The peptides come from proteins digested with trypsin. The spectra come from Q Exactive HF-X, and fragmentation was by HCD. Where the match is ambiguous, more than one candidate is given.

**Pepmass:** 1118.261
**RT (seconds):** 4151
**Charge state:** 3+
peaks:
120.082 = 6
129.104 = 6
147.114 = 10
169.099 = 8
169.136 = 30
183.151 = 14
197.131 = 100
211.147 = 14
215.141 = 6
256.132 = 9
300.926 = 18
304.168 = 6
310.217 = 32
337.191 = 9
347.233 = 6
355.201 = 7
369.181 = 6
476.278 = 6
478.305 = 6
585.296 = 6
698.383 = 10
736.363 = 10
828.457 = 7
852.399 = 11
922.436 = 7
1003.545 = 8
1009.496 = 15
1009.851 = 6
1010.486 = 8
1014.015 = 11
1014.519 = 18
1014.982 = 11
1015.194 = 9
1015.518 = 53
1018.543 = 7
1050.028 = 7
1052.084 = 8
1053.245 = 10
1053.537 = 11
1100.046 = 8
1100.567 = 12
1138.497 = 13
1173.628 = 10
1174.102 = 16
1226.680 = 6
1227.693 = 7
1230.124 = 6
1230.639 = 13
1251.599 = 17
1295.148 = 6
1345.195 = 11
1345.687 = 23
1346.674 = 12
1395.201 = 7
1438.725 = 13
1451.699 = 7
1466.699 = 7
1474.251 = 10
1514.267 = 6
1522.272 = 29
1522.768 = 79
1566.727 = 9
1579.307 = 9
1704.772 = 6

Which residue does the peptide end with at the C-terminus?
Lysine, i.e. K.

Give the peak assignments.
y1 147.11
y3 347.23
y4 476.28
y6 736.36
y8 922.44
y10 1138.50
y11 1251.60
y13 1451.70
y14 1566.73
y15++ 852.40
y18++ 1014.02
y20++ 1100.05
y22++ 1230.12
y24++ 1345.20
y28++ 1522.27
y28+++ 1015.19
b2 197.13
b3 310.22
b5 478.31
y1-H2O 129.10
a2 169.14
internal-PAS 256.13
internal-PASV 355.20
internal-PASVTE 585.30
F immonium 120.08
y18++ 13C 1014.52
y24++ 13C 1345.69
y28++ 13C 1522.77

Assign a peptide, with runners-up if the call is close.
VPIPASVTELFTAPILHDTVIESADMEETVK
Reliability: 99%